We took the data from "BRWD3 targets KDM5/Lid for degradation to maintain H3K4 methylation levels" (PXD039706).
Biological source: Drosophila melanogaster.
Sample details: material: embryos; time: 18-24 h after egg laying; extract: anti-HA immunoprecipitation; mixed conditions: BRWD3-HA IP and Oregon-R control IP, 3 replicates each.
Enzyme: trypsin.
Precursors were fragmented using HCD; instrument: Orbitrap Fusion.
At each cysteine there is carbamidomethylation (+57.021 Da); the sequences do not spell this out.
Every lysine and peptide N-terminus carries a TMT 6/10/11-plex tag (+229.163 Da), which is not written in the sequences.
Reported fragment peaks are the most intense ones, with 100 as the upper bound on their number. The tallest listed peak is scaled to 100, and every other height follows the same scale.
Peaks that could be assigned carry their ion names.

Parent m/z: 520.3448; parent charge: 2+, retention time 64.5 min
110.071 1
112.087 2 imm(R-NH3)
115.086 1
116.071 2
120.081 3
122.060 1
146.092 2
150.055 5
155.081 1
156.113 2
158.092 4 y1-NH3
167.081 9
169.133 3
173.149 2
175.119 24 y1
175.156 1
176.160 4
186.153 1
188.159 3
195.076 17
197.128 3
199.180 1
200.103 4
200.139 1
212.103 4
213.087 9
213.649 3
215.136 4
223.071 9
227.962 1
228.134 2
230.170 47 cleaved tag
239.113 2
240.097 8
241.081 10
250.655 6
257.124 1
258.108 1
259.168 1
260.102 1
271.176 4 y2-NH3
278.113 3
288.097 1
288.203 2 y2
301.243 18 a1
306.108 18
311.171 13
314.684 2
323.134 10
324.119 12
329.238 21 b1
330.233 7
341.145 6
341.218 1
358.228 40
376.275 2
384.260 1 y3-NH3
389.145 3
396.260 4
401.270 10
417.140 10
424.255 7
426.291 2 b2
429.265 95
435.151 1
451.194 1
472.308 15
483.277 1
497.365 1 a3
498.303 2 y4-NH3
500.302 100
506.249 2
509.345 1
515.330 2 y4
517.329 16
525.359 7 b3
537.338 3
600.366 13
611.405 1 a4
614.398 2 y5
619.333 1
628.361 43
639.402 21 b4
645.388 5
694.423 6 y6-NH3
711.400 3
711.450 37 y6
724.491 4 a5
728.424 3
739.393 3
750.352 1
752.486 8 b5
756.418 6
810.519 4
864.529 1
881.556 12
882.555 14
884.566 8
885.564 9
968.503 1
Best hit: VPVNLLR (prob. 99%)
Formula: C45[13C]4H87N12[15N]O11 | Monoisotopic mass: 1038.6753 Da | Explained intensity: 25% | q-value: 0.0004 | Organism: Drosophila melanogaster | Order taken from the database: none